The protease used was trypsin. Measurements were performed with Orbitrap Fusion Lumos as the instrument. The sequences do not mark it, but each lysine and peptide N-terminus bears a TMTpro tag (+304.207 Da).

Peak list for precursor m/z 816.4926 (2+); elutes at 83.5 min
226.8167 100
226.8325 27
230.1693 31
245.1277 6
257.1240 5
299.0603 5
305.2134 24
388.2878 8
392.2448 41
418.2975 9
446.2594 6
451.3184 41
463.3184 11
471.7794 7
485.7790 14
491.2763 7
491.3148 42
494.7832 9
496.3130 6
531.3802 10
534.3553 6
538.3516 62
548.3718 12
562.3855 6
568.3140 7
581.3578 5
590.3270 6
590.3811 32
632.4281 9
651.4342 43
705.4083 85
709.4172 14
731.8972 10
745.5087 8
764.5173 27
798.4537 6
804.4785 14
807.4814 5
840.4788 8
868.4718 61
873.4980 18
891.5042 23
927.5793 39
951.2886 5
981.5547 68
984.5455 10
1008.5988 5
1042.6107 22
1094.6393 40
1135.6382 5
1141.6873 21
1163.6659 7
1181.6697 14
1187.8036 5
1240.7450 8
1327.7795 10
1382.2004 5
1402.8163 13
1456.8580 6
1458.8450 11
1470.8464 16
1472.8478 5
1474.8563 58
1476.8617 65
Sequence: SVVDYLISK, 99%
Formula: C63[13C]14H128N12[15N]4O21 | Explained intensity: 52% | Cleavages seen: 8 of 8 | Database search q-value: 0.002 | Measured neutral mass: 1630.971 Da | Peptide ends: one end was not made by the enzyme | Order not shown by the fragments: none
Interpreted peaks: 305.21 is intact tag, 392.24 is b1, 451.32 is y1, 463.32 is a2, 491.31 is b2, 538.35 is y2, 562.39 is a3, 590.38 is b3, 651.43 is y3, 705.41 is b4, 764.52 is y4, 807.48 is p-H2O++, 840.48 is a5, 868.47 is b5, 927.58 is y5, 981.55 is b6, 1042.61 is y6, 1094.64 is b7, 1163.67 is b8-H2O, 1181.67 is b8, 1240.75 is y8